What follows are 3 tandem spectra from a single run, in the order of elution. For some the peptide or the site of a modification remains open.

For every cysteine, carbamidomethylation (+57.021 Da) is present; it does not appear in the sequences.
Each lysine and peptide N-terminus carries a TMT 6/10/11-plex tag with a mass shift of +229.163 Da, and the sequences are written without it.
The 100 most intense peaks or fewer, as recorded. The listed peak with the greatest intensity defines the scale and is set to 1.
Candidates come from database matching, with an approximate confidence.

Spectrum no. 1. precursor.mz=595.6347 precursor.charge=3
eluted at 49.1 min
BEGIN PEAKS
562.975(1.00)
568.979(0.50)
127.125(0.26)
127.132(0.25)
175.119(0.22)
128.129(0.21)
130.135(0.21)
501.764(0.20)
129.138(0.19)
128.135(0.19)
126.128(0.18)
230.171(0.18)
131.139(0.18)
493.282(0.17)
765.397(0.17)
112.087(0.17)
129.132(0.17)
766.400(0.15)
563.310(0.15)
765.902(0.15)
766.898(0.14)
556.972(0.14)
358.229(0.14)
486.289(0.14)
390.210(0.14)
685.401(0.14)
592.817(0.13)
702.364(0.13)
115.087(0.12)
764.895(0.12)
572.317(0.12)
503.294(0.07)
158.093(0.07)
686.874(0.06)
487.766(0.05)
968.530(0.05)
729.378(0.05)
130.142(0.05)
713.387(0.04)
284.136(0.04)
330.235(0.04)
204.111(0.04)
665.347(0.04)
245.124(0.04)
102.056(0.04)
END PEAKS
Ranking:
1. QQSESGRLS[Phospho]LGASR [98%]
Elemental formula: C66[13C]4H123N23[15N]O28P; Bond coverage: 7 of 13; Protein match: Mitogen-activated protein kinase kinase kinase 7 (Map3k7, Q62073); Taxon: Mus musculus; Neutral mass: 1783.882 Da
What each peak is:
y1+ +R 175.12
y4+ +GAS 390.21
y5+ +L 503.29
b1+ +Q 358.23
b2+ +Q 486.29
b4+ +SE 702.36
b7++ +SGR 501.76
y1-NH3+ 158.09
y2-NH3+ 245.12
y6-H3PO4+ 572.32
y7-H3PO4+ 685.40
y10-H3PO4++ 493.28
y13-H3PO4++ 665.35
b9-H3PO4++ 592.82
b12-H3PO4++ 713.39
a1+ 330.24
p-H3PO4+++ 562.98
E immonium 102.06
R-NH3 immonium 112.09
tag ion 230.17
tag reporter 126.13
tag reporter 127.13
tag reporter 127.13
tag reporter 128.13
tag reporter 128.14
tag reporter 129.13
tag reporter 129.14
tag reporter 130.14
tag reporter 130.14
tag reporter 131.14
p-H3PO4+++ M+1 563.31

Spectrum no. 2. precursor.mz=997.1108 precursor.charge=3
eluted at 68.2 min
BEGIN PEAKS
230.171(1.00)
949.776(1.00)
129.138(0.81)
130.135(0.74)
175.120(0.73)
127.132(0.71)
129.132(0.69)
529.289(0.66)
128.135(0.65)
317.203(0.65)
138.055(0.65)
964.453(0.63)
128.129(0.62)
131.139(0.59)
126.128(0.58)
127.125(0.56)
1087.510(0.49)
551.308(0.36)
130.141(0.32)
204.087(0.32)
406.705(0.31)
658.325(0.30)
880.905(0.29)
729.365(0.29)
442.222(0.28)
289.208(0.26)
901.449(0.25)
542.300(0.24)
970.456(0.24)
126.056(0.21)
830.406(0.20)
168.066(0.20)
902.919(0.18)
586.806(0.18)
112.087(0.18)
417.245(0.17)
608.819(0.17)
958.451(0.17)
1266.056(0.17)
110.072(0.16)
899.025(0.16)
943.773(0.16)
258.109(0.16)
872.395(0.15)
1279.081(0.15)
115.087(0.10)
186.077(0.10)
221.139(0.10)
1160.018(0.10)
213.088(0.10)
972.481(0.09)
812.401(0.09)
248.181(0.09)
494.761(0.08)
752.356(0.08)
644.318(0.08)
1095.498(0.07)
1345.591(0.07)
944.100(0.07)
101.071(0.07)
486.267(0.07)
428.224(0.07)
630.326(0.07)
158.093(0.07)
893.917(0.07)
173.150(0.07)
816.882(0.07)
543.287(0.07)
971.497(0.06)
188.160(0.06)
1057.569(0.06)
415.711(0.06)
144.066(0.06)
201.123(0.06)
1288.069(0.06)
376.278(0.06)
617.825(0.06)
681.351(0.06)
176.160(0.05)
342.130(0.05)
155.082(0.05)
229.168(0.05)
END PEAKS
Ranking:
1. SPDEATAADQESEDDLSASRTS[Phospho]LER [75%]
2. SPDEATAADQESEDDLS[Phospho]ASRTSLER [10%]
3. SPDEATAADQESEDDLSAS[Phospho]RTSLER [10%]
Positional isomers that this scan does not fully resolve.
Protein match: FERM, ARHGEF and pleckstrin domain-containing protein 1 (Farp1, F8VPU2); Taxon: Mus musculus; Neutral mass: 2988.311 Da
What each peak is for the leading candidate:
y1+ +R 175.12
y3+ +LE 417.25
b1+ +S 317.20
b3+ +PD 529.29
b4+ +E 658.33
b5+ +A 729.37
b6+ +T 830.41
b7+ +A 901.45
b8+ +A 972.48
b9+ +D 1087.51
y1-NH3+ 158.09
y4-H3PO4+ 486.27
y9-H3PO4++ 494.76
y10-H3PO4++ 551.31
y11-H3PO4++ 608.82
y16-H3PO4++ 902.92
y24-H3PO4++ 1288.07
b6-H2O+ 812.40
a1+ 289.21
a4+ 630.33
p-H3PO4+++ 964.45
int(LS) 201.12
int(PD) 213.09
int(QE) 258.11
int(PDE) 342.13
Q immonium 101.07
R-NH3 immonium 112.09
tag ion 230.17
tag reporter 126.13
tag reporter 127.13
tag reporter 127.13
tag reporter 128.13
tag reporter 128.14
tag reporter 129.13
tag reporter 129.14
tag reporter 130.14
tag reporter 130.14
tag reporter 131.14

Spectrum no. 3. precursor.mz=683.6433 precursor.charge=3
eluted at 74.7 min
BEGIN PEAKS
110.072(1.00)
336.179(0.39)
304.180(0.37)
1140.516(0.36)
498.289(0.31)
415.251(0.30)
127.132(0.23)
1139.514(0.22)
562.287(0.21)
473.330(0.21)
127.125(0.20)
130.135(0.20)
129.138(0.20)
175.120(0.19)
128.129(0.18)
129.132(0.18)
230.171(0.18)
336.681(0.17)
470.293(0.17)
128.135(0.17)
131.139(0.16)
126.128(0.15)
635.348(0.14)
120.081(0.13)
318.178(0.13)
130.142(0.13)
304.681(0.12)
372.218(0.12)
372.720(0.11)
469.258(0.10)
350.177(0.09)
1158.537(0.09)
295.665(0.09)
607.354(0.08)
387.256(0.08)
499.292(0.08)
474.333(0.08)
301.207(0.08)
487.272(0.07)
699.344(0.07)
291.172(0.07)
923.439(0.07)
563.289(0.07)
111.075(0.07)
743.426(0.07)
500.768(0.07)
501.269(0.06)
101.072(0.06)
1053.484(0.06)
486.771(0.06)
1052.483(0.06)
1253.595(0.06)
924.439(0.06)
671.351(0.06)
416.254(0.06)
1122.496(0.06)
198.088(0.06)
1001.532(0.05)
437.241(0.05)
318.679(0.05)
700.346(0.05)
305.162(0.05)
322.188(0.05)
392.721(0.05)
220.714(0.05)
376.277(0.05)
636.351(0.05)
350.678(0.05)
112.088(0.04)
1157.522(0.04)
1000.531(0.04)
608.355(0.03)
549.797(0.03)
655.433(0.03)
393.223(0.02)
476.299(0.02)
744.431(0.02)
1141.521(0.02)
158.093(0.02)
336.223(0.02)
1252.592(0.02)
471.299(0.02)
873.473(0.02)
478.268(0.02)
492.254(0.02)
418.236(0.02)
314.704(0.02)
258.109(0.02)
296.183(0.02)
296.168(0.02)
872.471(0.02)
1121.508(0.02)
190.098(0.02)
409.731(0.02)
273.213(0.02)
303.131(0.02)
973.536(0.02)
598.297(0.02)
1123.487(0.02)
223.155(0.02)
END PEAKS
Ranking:
1. ANM[Oxidation]HISES[Phospho]QQEFFR [95%]
2. ANM[Oxidation]HIS[Phospho]ESQQEFFR [5%]
Positional isomers that this scan does not fully resolve.
Elemental formula: C82[13C]4H131N23[15N]O30PS; Bond coverage: 8 of 13; Protein match: Uncharacterized protein C1orf21 homolog (Q8K207); Taxon: Mus musculus; Neutral mass: 2047.908 Da
What each peak is for the leading candidate:
y1+ +R 175.12
y2+ +F 322.19
y3+ +F 469.26
y4+ +E 598.30
b1+ +A 301.21
b2+ +N 415.25
b3+ +M[Oxidation] 562.29
b4+ +H 699.34
b4++ 350.18
y1-NH3+ 158.09
y2-H2O+ 304.18
y2-NH3+ 305.16
y7-H3PO4+ 923.44
y8-H3PO4+ 1052.48
y9-H3PO4+ 1139.51
y10-H3PO4+ 1252.59
b3-CH4SO+ 498.29
b4-CH4SO+ 635.35
a1+ 273.21
a2+ 387.26
a4+ 671.35
Q immonium 101.07
H immonium 110.07
R-NH3 immonium 112.09
F immonium 120.08
tag ion 230.17
tag reporter 126.13
tag reporter 127.13
tag reporter 127.13
tag reporter 128.13
tag reporter 128.14
tag reporter 129.13
tag reporter 129.14
tag reporter 130.14
tag reporter 130.14
tag reporter 131.14
H immonium M+1 111.08
b4++ M+1 350.68
b2+ M+1 416.25
b3-CH4SO+ M+1 499.29
b3+ M+1 563.29
b4-CH4SO+ M+1 636.35
b4+ M+1 700.35
y7-H3PO4+ M+1 924.44
y8-H3PO4+ M+1 1053.48

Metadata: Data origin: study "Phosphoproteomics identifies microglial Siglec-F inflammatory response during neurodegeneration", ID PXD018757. Origin (species): Mus musculus. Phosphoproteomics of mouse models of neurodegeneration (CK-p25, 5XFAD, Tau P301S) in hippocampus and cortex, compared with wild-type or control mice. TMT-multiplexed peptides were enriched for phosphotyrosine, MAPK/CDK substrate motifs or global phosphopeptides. Experimental condition: method: TMT labelled, phosphopeptide enrichment, LC-MS/MS. Digestion: trypsin. Fragmentation used: HCD.